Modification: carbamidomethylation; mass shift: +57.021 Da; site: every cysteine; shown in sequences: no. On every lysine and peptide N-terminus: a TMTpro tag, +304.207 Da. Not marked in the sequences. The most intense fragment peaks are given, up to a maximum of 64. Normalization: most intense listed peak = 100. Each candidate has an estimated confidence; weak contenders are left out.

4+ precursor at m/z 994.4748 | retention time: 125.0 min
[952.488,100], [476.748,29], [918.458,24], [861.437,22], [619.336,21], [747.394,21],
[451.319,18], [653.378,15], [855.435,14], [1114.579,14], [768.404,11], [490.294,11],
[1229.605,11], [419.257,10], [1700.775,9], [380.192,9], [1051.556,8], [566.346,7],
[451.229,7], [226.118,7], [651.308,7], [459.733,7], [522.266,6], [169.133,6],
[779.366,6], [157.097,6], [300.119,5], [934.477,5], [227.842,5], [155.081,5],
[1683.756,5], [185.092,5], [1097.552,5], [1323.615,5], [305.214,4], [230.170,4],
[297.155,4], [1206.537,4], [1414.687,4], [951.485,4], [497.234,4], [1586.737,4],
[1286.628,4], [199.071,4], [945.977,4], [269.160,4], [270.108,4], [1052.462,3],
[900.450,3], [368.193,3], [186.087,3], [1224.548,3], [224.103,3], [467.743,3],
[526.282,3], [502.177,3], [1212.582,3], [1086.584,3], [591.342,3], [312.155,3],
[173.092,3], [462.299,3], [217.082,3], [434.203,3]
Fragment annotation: 155.08 -> int. GP; 157.10 -> int. PS-28; 173.09 -> int. TA; 185.09 -> int. PS; 186.09 -> int. GQ; 199.07 -> int. TD-18; 217.08 -> int. TD; 226.12 -> int. PQ; 297.16 -> int. PQA; 300.12 -> int. PSD; 305.21 -> intact tag; 312.16 -> int. PVD; 368.19 -> int. NGPV; 380.19 -> int. PGPQ; 419.26 -> b1; 451.23 -> int. PGPQA; 451.32 -> y1; 462.30 -> a2; 467.74 -> y6-18^2+; 476.75 -> y6^2+; 490.29 -> b2; 497.23 -> int. PVDGQ; 502.18 -> int. PSDSD; 522.27 -> int. PGPQAA; 526.28 -> y7^2+; 566.35 -> y2; 591.34 -> a3; 619.34 -> b3; 653.38 -> y3; 747.39 -> b4; 768.40 -> y4; 855.44 -> y5; 861.44 -> b5; 900.45 -> b6-18; 918.46 -> b6; 934.48 -> y6-18; 952.49 -> y6; 1051.56 -> y7; 1086.58 -> a8; 1097.55 -> b8-17; 1114.58 -> b8; 1212.58 -> b9-17; 1229.61 -> b9; 1286.63 -> b10; 1414.69 -> b11; 1586.74 -> b13; 1683.76 -> b14-17; 1700.78 -> b14
Sequences that fit: {"NAEQNGPVDGQGDNPGPQAAEQGTDTAVPSDSDK": "99%"}
Modifications: only the fixed ones | Chemical formula: C150[13C]14H258N44[15N]4O66 | Precursor error: +1.1 ppm | Explained intensity: 87% | Species: Homo sapiens | Measured neutral mass: 3973.870 Da | Residues whose order the peaks leave open: P7-V8, G12-D13, P15-A27

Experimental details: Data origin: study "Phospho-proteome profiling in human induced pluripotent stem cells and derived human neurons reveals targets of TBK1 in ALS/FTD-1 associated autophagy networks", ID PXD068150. The sample was taken from Homo sapiens. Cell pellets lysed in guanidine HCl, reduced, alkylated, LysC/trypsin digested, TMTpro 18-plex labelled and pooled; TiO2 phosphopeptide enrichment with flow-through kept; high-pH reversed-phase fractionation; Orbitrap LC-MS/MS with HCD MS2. Sample details: method: TMTpro 18-plex, Orbitrap HCD MS2. Digestion was done with trypsin. MS/MS fragmentation: HCD.